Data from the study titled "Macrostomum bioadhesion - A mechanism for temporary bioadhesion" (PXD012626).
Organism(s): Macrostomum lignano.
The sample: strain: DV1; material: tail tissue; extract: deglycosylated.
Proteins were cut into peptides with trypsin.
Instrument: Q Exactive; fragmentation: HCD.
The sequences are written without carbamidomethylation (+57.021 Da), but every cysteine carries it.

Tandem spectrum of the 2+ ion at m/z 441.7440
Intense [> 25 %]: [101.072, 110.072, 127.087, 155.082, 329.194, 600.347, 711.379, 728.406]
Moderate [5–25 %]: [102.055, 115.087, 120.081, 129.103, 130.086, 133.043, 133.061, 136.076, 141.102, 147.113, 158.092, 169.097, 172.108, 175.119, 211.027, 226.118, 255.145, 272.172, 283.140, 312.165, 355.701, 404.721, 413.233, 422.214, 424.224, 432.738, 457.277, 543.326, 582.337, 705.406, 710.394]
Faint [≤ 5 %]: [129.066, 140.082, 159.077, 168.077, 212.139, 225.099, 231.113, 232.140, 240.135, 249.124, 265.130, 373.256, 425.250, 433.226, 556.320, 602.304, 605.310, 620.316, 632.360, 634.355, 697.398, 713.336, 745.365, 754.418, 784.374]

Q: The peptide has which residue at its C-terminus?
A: R, that is, arginine.

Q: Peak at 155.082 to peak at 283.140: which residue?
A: The interval measures 128.058 and matches glutamine (Q), residue mass 128.059.

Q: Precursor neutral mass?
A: The neutral mass is 881.473 Da, from (m/z − 1.00728) × 2.

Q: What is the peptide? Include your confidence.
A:
#1 GPQGTLGPR, very high, 99%

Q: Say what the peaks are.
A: Imm-Q (101.072); a2 (127.087); b2 (155.082); y1-NH3 (158.092); internal GT (159.077); y1 (175.119); internal PQ (226.118); a3 (255.145); b3-H2O (265.130); y2 (272.172); b3 (283.140); y3-NH3 (312.165); y3 (329.194); y7-H2O++ (355.701); y8-NH3++ (404.721); y8++ (413.233); y4-NH3 (425.250); precursor-H2O++ (432.738); precursor-NH3++ (433.226); y5 (543.326); y6-H2O (582.337); y6 (600.347); y7-H2O (710.394); y7-NH3 (711.379); y7 (728.406)

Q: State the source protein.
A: VWFC domain-containing protein (BOX15_Mlig012502g3, A0A267DKU1), residues 1008 to 1016; number of other genes with the same peptide: 4.

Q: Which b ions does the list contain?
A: b2 and b3.

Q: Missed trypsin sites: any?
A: No missed sites.

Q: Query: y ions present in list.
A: y1, y2, y3, y5, y6, y7 and y8.